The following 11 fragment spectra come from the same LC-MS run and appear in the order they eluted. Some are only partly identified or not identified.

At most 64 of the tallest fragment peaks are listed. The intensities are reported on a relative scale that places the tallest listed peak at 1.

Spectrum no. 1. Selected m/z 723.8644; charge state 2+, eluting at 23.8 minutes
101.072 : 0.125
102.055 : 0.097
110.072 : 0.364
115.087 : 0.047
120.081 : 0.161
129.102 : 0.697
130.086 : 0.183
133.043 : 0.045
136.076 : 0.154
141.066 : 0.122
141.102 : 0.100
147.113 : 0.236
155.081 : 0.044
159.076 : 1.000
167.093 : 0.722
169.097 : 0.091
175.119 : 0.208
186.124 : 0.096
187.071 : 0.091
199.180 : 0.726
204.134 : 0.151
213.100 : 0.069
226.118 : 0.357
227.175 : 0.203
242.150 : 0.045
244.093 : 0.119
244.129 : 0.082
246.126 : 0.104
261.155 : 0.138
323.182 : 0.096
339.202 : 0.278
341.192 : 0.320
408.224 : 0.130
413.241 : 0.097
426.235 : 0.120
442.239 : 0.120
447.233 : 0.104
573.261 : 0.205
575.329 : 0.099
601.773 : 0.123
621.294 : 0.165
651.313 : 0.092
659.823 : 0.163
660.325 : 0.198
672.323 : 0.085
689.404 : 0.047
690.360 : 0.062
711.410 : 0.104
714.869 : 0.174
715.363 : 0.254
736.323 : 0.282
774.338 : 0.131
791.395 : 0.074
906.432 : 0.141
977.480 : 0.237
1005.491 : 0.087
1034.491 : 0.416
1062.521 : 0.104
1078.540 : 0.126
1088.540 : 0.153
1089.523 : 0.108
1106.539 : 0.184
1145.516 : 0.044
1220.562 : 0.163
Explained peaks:
- 147.113: y1 +K
- 261.155: y2 +N
- 447.233: y3 +W
- 575.329: y4 +K
- 690.360: y5 +D
- 791.395: y6 +T
- 977.480: y8 +GE
- 1034.491: y9 +G
- 1220.562: y10 +E(cam)
- 227.175: b2 +LL
- 413.241: b3 +E(cam)
- 129.102: y1-H2O
- 130.086: y1-NH3
- 244.129: y2-NH3
- 601.773: y10-H2O²⁺
- 199.180: a2
- 714.869: prec-H2O²⁺
- 715.363: prec-NH3²⁺
- 244.093: GGE internal
- 102.055: imm. E
Ranked matches:
1) LLE(cam)GGETDKWNK (0.65)
2) (cam)-LLEGGETDKWNK (0.05)
3) another sequence or form (0.30)
The peaks do not settle the modification site.
Observed mass: 1445.714 Da

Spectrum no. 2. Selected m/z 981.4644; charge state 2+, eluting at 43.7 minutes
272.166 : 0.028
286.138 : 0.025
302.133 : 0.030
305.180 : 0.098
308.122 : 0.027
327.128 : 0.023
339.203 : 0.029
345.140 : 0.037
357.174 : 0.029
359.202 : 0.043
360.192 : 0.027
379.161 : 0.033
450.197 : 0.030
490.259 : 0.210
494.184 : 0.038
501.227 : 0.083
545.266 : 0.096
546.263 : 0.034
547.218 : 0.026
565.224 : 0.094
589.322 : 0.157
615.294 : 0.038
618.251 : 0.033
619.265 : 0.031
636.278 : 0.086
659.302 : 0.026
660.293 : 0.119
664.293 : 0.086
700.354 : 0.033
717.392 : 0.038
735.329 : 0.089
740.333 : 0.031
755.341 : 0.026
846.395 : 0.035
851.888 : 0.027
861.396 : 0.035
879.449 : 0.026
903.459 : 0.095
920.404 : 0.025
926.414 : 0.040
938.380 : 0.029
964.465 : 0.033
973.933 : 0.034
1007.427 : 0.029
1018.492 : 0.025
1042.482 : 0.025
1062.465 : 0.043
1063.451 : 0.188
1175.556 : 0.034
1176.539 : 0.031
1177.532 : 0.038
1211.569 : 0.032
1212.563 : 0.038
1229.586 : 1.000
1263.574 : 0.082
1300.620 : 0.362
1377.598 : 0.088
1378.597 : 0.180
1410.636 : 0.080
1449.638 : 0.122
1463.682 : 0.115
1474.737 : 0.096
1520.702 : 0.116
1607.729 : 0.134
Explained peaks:
- 359.202: y3 +SPR
- 545.266: y5 +GE
- 660.293: y6 +N(deam)
- 846.395: y8 +SV
- 1063.451: y10 +GC(cam)
- 1176.539: y11 +I
- 1263.574: y12 +S
- 1377.598: y13 +N
- 851.888: y17-NH3²⁺
Ranked matches:
1) EILGTANSIGC(cam)SVN(deam)GESPR (0.90)
Modified residues: carbamidomethylation on C11 and deamidation on N14
Observed mass: 1960.914 Da
Stretches of unproven order: E1-A6, G10-C11, S12-V13, G15-E16, S17-R19

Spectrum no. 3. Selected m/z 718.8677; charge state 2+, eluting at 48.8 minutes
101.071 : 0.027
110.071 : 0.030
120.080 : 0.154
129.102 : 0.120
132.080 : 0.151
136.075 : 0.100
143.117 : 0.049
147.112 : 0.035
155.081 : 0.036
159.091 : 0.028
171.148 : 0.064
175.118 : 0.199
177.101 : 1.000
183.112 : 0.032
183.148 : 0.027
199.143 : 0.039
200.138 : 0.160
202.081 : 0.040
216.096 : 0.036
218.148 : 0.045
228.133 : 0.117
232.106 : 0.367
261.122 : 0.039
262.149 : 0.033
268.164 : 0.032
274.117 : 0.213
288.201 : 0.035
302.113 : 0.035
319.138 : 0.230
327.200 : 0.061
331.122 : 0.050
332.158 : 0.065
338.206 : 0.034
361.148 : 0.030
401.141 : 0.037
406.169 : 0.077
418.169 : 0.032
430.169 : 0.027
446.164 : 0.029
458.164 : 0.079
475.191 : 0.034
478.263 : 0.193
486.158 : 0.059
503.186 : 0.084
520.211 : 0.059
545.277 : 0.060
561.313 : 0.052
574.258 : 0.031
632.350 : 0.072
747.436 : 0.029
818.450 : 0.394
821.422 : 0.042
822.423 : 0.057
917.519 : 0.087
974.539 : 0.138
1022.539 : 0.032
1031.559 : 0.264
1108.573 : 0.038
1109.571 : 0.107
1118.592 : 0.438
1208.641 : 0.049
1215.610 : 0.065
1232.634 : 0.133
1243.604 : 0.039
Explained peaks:
- 175.118: y1 +R
- 288.201: y2 +I
- 561.313: y4 +C(cam)L
- 632.350: y5 +A
- 818.450: y7 +VS
- 917.519: y8 +V
- 974.539: y9 +G
- 1031.559: y10 +G
- 1118.592: y11 +S
- 1232.634: y12 +N
- 319.138: b2 +(cam)-FN
- 406.169: b3 +S
- 520.211: b5 +GG
- 1215.610: y12-NH3
- 302.113: b2-NH3
- 446.164: b4-NH3
- 503.186: b5-NH3
- 177.101: a1
- 171.148: VV-CO internal
- 199.143: VV internal
- 202.081: NS internal
- 418.169: VSAC(cam) internal
- 120.080: imm. F
Ranked matches:
1) (cam)-FNSGGVVSAC(cam)LIR (0.80)
2) another sequence or form (0.20)
Observed mass: 1435.721 Da

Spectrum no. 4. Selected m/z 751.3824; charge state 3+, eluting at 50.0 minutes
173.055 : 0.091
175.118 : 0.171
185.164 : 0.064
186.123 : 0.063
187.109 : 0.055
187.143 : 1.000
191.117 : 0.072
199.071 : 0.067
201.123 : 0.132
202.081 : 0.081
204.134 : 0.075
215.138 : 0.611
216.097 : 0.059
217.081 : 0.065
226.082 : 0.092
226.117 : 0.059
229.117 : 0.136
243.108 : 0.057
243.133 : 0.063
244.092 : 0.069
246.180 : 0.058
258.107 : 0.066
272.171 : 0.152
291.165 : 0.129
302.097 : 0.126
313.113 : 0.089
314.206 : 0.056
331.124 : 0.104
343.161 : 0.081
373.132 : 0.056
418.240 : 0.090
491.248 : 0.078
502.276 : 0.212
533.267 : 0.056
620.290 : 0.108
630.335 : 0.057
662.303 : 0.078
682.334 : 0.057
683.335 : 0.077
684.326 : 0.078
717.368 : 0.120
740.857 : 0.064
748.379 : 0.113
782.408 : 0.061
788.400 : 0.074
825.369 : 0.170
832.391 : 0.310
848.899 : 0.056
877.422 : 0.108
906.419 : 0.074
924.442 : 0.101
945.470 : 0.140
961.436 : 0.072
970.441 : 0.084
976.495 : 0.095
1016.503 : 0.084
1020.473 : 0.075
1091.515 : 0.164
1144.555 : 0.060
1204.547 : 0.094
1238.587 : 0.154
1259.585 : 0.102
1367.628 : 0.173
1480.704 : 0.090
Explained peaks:
- 246.180: y2 +VK
- 173.055: b2 +DG
- 302.097: b3 +E
- 373.132: b4 +A
Ranked matches:
1) DGEAAATSQIESVVHENPAVVK picked at isotope +1 (0.50)
2) another sequence or form (0.50)
Observed mass: 2251.125 Da (M+1 peak)

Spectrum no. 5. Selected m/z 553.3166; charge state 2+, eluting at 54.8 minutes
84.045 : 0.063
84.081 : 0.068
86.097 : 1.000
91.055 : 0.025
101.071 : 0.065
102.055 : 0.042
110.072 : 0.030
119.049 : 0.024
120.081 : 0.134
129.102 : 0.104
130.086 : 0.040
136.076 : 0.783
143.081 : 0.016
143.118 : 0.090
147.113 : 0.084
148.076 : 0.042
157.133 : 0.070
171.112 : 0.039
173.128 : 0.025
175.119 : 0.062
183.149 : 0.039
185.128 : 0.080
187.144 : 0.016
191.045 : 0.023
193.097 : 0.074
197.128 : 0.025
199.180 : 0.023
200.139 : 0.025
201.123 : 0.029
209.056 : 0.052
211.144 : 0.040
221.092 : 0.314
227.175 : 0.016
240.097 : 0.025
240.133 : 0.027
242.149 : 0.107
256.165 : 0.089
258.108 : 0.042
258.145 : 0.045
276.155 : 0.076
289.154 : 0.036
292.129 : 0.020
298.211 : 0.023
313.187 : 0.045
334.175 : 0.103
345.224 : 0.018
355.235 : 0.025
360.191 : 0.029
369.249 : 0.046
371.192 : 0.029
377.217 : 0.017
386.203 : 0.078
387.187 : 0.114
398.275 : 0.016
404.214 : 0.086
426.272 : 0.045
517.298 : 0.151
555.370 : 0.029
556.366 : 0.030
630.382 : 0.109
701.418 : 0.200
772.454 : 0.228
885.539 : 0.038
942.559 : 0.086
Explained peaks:
- 147.113: y1 +K
- 276.155: y2 +E
- 404.214: y3 +Q
- 517.298: y4 +L
- 630.382: y5 +L
- 701.418: y6 +A
- 772.454: y7 +A
- 885.539: y8 +L
- 942.559: y9 +G
- 221.092: b2 +YG
- 334.175: b3 +L
- 129.102: y1-H2O
- 130.086: y1-NH3
- 258.145: y2-H2O
- 386.203: y3-H2O
- 387.187: y3-NH3
- 193.097: a2
- 143.081: AA internal
- 143.118: GL-CO internal
- 157.133: LA-CO internal
- 171.112: GL internal
- 185.128: LA internal
- 199.180: LL-CO internal
- 227.175: LL internal
- 240.097: QE-H2O internal
- 242.149: LQ internal
- 256.165: LAA internal
- 258.108: QE internal
- 298.211: ALL internal
- 313.187: GLAA internal
- 355.235: LLQ internal
- 369.249: LAAL internal
- 371.192: LQE internal
- 426.272: ALLQ internal
- 84.045: imm. E-H2O
- 84.081: imm. K-NH3
- 86.097: imm. L/I
- 101.071: imm. Q
- 102.055: imm. E
- 136.076: imm. Y
Ranked matches:
1) YGLAALLQEK (0.99)
Modified residues: none
Observed mass: 1104.619 Da
Stretches of unproven order: none

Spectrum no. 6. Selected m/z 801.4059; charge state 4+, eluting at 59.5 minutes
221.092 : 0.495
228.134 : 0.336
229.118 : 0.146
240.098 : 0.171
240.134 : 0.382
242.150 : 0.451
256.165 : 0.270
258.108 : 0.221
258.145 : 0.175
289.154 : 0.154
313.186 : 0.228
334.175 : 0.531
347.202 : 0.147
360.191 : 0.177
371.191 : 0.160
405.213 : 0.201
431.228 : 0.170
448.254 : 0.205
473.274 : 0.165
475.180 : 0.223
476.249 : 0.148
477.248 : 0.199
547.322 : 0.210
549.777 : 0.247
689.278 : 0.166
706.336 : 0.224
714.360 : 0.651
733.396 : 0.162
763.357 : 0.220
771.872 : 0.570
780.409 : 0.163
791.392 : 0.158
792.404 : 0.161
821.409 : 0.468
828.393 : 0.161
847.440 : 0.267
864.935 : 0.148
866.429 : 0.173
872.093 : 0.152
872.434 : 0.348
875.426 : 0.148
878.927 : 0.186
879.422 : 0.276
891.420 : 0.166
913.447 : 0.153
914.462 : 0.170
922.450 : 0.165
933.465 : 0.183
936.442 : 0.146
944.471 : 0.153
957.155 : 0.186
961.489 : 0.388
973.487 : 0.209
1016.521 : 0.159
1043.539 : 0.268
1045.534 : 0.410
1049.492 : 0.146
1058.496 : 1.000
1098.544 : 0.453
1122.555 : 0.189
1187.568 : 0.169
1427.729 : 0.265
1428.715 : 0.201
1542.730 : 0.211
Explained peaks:
- 347.202: y3 +ATR
- 547.322: y5 +SI
- 733.396: y6 +W
- 847.440: y7 +N
- 961.489: y8 +N
- 1098.544: y9 +H
- 549.777: y9²⁺
- 1427.729: y13
- 714.360: y13²⁺
- 1542.730: y14 +N(deam)
- 771.872: y14²⁺
- 821.409: y15²⁺ +V
- 878.927: y16²⁺ +D
- 936.442: y17²⁺ +D
- 1058.496: y19²⁺ +PF
- 1122.555: y20²⁺ +K
- 872.093: y23³⁺ +LQE
- 933.465: y25³⁺ +AL
- 957.155: y26³⁺ +A
- 221.092: b2 +YG
- 334.175: b3 +L
- 405.213: b4 +A
- 476.249: b5 +A
- 1428.715: b26²⁺
- 944.471: y8-NH3
- 763.357: y14-NH3²⁺
- 1049.492: y19-H2O²⁺
- 448.254: a5
- 240.098: QE-H2O internal
- 240.134: EK-H2O internal
- 242.150: LQ internal
- 256.165: LAA internal
- 258.108: QE internal
- 258.145: EK internal
- 313.186: GLAA internal
- 371.191: LQE internal
- 475.180: PFDD internal
- 689.278: PFDDVN(deam) internal
- 872.434: y23³⁺ isotope
- 879.422: y16²⁺ isotope
Ranked matches:
1) YGLAALLQEKPFDDVN(deam)GSGKHNNWSIATR (0.99)
Modified residues: deamidation on N16
Observed mass: 3201.594 Da
Stretches of unproven order: Y1-G2, L7-E9, P11-F12, G17-K20, S25-I26, A27-R29

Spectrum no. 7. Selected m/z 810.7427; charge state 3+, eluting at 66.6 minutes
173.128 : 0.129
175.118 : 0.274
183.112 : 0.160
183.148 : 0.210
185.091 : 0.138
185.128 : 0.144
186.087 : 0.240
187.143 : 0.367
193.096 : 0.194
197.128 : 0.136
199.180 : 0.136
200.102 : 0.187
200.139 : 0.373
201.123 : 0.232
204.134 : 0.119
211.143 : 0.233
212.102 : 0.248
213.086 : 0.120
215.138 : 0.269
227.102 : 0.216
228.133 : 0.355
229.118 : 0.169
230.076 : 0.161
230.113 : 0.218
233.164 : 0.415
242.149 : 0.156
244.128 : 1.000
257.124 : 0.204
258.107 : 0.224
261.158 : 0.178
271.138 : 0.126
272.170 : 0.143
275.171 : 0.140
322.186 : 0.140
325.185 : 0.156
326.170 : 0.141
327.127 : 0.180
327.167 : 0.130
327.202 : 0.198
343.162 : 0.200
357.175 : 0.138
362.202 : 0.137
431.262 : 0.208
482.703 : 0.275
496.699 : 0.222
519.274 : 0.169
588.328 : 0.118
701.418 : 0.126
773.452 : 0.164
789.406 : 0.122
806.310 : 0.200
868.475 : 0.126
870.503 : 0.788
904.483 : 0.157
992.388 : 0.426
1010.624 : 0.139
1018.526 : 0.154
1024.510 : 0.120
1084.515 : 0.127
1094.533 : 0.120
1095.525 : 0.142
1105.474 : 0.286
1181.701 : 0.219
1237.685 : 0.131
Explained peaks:
- 275.171: y3 +GAK
- 431.262: y5 +GV
- 773.452: y9
- 870.503: y10 +P
- 806.310: b6
- 992.388: b7 +W
- 496.699: b7²⁺
- 1105.474: b8 +I
- 200.139: y2-H2O
- 201.123: y2-NH3
- 193.096: a1
- 212.102: SAA-H2O internal
- 228.133: VGA internal
- 230.113: SAA internal
- 242.149: ALG internal
- 325.185: NLP internal
- 327.167: PSAA internal
- 327.202: LGVG internal
Ranked matches:
1) (cam)-YGYHNNWIIDNLPSAALGVGAK (0.30)
2) YGYH(cam)NNWIIDNLPSAALGVGAK (0.05)
3) another sequence or form (0.65)
The peaks do not settle the modification site.
Observed mass: 2429.206 Da

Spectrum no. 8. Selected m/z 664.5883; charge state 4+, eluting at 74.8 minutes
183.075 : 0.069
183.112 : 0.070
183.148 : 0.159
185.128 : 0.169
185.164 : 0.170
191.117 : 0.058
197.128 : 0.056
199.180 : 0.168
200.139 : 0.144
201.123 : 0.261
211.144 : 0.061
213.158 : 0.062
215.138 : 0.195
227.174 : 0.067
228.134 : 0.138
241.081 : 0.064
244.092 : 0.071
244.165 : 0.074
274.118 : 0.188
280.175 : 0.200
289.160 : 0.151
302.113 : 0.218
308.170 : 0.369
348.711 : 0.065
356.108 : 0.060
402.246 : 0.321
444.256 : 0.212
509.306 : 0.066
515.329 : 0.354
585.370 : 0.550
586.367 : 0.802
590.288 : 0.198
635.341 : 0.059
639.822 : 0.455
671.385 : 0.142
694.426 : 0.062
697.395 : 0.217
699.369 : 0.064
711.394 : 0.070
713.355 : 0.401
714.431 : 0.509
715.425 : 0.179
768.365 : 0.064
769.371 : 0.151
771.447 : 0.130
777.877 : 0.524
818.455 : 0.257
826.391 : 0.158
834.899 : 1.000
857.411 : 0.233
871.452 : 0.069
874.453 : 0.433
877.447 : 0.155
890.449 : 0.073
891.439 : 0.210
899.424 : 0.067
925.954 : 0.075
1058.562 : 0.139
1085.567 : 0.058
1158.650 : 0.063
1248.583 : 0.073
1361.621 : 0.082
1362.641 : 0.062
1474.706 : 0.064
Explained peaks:
- 289.160: y2 +NR
- 402.246: y3 +I
- 515.329: y4 +L
- 586.367: y5 +A
- 714.431: y6 +Q
- 874.453: y7 +C(cam)
- 308.170: b2 +H(cam)I
- 590.288: b9²⁺
- 639.822: b10²⁺ +V
- 713.355: b11²⁺ +F
- 777.877: b12²⁺ +E
- 834.899: b13²⁺ +N
- 891.439: b14²⁺ +L
- 697.395: y6-NH3
- 769.371: b12-NH3²⁺
- 826.391: b13-NH3²⁺
- 280.175: a2
- 185.128: AL internal
- 197.128: LT-H2O internal
- 199.180: LI-CO internal
- 200.139: NL-CO internal
- 215.138: LT internal
- 227.174: LI internal
- 228.134: NL internal
- 244.092: EN internal
- 274.118: LC(cam) internal
Ranked matches:
1) H(cam)IEQELTRDVFENLC(cam)QALINR (0.60)
2) (cam)-HIEQELTRDVFENLC(cam)QALINR (0.05)
3) another sequence or form (0.35)
The peaks do not settle the modification site.
Observed mass: 2654.324 Da

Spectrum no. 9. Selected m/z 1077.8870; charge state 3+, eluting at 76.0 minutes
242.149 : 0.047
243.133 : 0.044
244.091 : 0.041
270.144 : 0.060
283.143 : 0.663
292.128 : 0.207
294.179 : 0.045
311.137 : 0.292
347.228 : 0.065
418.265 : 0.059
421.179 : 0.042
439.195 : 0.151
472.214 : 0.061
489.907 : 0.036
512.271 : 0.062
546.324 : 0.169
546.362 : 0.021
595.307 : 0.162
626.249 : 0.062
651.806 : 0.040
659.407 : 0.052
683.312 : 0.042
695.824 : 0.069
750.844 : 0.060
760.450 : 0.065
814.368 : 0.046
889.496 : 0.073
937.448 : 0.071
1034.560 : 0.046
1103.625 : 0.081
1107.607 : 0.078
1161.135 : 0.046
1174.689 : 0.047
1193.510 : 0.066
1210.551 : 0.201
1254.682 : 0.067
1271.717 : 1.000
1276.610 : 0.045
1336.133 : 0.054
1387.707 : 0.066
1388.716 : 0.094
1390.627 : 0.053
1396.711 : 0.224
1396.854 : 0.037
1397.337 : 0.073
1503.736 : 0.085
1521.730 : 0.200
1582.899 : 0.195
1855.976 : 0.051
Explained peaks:
- 347.228: y3 +SLK
- 418.265: y4 +A
- 546.324: y5 +Q
- 659.407: y6 +I
- 760.450: y7 +T
- 889.496: y8 +E
- 1103.625: y10 +TL
- 1271.717: y12 +PA
- 1582.899: y15 +PTI
- 1855.976: y18 +GSE
- 1161.135: y23²⁺
- 1396.711: y27²⁺
- 311.137: b2 +FY
- 439.195: b3 +Q
- 1254.682: y12-NH3
- 1387.707: y27-H2O²⁺
- 421.179: b3-H2O
- 283.143: a2
- 242.149: IQ internal
- 243.133: LE internal
- 270.144: PAT internal
- 292.128: YQ internal
- 472.214: PTSW internal
- 512.271: PATLE internal
Ranked matches:
1) FYQPTSWLSAGHGSEPTIPATLETIQASLK picked at isotope +1 (0.90)
Modified residues: none
Observed mass: 3230.639 Da (M+1 peak)
Stretches of unproven order: F1-Y2, P4-W7, L8-H12, G13-E15, P16-I18, P19-A20, T21-L22, S28-K30

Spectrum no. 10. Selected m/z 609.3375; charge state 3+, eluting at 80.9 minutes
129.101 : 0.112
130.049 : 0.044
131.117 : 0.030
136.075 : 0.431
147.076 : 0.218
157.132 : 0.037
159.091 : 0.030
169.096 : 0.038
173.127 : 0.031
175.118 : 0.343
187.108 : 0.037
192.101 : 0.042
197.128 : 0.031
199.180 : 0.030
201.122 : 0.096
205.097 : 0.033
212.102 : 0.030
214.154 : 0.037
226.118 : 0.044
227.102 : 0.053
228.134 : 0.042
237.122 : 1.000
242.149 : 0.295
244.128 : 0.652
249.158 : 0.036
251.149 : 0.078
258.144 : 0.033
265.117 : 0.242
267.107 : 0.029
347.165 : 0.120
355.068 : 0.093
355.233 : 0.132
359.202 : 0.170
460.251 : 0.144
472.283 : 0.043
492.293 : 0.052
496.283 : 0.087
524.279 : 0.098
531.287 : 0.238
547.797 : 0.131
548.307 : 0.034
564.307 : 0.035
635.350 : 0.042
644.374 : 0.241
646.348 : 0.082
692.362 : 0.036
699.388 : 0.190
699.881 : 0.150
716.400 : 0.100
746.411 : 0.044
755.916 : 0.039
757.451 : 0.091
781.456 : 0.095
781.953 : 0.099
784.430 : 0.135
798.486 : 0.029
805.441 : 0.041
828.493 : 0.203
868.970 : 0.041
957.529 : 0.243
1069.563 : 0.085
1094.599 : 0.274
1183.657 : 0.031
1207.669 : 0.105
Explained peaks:
- 175.118: y1 +R
- 347.165: y3 +GD
- 460.251: y4 +L
- 531.287: y5 +A
- 644.374: y6 +L
- 757.451: y7 +I
- 828.493: y8 +A
- 957.529: y9 +E
- 1094.599: y10 +H
- 547.797: y10²⁺
- 1207.669: y11 +I
- 781.456: y14²⁺ +LQI
- 265.117: b2 +TY
- 1069.563: b9
- 716.400: y13-NH3²⁺
- 237.122: a2
- 214.154: LQ-CO internal
- 242.149: LQ internal
- 251.149: IH internal
- 267.107: HE internal
- 355.233: LQI internal
- 492.293: QIIH internal
- 136.075: imm. Y
- 781.953: y14²⁺ isotope
Ranked matches:
1) TYLQIIHEAILALGDR (0.90)
Modified residues: none
Observed mass: 1824.991 Da
Stretches of unproven order: T1-Y2, L3-I5, G14-D15

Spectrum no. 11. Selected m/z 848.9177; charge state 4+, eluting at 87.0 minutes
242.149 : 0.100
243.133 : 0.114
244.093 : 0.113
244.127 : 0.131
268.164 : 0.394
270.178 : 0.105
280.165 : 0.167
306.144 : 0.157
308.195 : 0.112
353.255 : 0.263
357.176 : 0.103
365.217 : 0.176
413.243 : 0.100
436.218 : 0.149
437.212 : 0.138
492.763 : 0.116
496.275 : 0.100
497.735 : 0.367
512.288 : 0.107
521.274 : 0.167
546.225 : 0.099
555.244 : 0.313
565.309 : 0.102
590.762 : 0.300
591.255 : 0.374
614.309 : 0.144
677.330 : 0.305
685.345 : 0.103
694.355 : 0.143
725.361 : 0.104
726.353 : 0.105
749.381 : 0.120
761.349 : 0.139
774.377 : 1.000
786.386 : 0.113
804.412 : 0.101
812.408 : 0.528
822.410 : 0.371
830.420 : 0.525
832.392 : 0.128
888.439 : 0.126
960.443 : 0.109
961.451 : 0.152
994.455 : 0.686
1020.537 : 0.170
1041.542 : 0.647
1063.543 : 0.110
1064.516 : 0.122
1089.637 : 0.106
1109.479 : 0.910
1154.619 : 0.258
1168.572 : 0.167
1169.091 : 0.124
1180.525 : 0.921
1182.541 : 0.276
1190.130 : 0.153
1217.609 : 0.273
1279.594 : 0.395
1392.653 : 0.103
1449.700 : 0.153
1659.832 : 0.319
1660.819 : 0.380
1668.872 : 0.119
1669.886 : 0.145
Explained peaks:
- 437.212: y3 +FDR
- 565.309: y4 +K
- 694.355: y5 +E
- 822.410: y6 +Q
- 994.455: y8 +GD
- 497.735: y8²⁺
- 1109.479: y9 +D
- 555.244: y9²⁺
- 1180.525: y10 +A
- 590.762: y10²⁺
- 1279.594: y11 +V
- 1392.653: y12 +L
- 1449.700: y13 +G
- 725.361: y13²⁺
- 1659.832: y15 +PL
- 830.420: y15²⁺
- 961.451: y17²⁺ +FD
- 1168.572: y21²⁺
- 761.349: b7
- 832.392: b8 +A
- 960.443: b9 +Q
- 677.330: y5-NH3
- 804.412: y6-H2O
- 242.149: LGA internal
- 243.133: EL internal
- 244.093: EN internal
- 268.164: PLG internal
- 308.195: PPL internal
- 357.176: NEL internal
- 365.217: PPLG internal
- 512.288: PPLGF internal
Ranked matches:
1) AFENELGAQPPLGFFDPLGLVADGDQEKFDR (0.99)
Modified residues: none
Observed mass: 3391.642 Da
Peptide ends: one end was not made by the enzyme
Stretches of unproven order: A1-G7, P11-F14, F15-D16, P17-L18, G24-D25, F29-R31

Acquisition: Source species: Phaeodactylum tricornutum. Experimental condition: material: cells. Protein cleavage by trypsin. Data were collected on Q Exactive Plus.